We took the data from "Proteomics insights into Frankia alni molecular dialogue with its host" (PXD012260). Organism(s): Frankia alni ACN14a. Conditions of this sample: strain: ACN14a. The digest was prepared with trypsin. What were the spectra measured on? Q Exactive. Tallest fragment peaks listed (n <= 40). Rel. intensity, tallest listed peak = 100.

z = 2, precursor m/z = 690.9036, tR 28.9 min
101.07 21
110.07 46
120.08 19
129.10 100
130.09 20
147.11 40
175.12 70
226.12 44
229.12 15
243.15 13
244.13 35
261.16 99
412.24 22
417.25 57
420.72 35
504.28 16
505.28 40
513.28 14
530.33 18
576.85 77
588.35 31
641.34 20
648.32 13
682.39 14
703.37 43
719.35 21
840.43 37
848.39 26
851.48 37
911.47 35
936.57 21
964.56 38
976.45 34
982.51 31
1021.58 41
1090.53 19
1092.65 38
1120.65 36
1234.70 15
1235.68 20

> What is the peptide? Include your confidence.
IDAGRQPLIGVNK
Probability correct: 0.99

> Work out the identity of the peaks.
129.10 -> y1-18 | 261.16 -> y2 | 576.85 -> y11^2 | 417.25 -> y4 | 226.12 -> internal-QP | 1021.58 -> b10 | 147.11 -> y1 | 1092.65 -> a11 | 964.56 -> b9 | 851.48 -> b8 | 1120.65 -> b11 | 244.13 -> y2-17 | 936.57 -> a9 | 101.07 -> Q immonium | 130.09 -> y1-17 | 641.34 -> b6 | 530.33 -> y5 | 229.12 -> b2 | 1234.70 -> b12 | 682.39 -> precursor-17^2 | 513.28 -> b5 | 243.15 -> y2-18
Probably co-isolated: TRASMTAEQLAAHDATLQR [z=3] - 175.12 -> y1 | 588.35 -> y5 | 648.32 -> b6 | 703.37 -> y6 | 719.35 -> b7 | 840.43 -> y7 | 848.39 -> b8 | 911.47 -> y8 | 976.45 -> b9 | 982.51 -> y9